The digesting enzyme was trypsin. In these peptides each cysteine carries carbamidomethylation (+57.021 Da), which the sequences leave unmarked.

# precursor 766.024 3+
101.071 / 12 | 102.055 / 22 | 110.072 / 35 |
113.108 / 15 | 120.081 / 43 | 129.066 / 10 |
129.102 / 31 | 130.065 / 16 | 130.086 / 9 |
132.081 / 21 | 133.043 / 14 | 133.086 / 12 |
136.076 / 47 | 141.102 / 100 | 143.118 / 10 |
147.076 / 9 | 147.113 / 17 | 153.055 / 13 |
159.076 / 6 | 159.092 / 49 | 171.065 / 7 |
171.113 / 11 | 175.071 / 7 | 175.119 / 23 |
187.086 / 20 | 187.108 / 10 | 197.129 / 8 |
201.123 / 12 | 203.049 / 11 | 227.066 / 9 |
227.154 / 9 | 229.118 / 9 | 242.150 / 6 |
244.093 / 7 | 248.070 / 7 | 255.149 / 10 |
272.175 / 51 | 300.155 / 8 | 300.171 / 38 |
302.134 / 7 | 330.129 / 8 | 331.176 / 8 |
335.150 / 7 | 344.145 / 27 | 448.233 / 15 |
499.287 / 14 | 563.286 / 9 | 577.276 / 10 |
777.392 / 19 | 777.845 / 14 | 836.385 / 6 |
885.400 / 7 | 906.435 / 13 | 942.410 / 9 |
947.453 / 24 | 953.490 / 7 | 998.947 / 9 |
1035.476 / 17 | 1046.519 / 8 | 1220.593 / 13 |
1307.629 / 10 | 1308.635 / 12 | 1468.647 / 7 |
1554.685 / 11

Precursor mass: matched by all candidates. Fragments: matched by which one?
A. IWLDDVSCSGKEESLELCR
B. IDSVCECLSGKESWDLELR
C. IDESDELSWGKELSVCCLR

A, peptide IWLDDVSCSGKEESLELCR. b and y ion matches: 14 for A, 2 for B and 3 for C.

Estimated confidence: confident, 99%
Fragment assignments:
102.055  imm. E
133.043  imm. C(cam)
159.092  imm. W
175.119  y1
272.175  a2
300.171  b2
302.134  internal DVS
330.129  internal DDV
335.150  y2
344.145  internal LDD
448.233  y3
577.276  y4
777.392  y6
777.845  y13++
906.435  y7
942.410  y16++
998.947  y17++
1035.476  y8
1220.593  y10
1307.629  y11
1308.635  y11 13C
1554.685  y13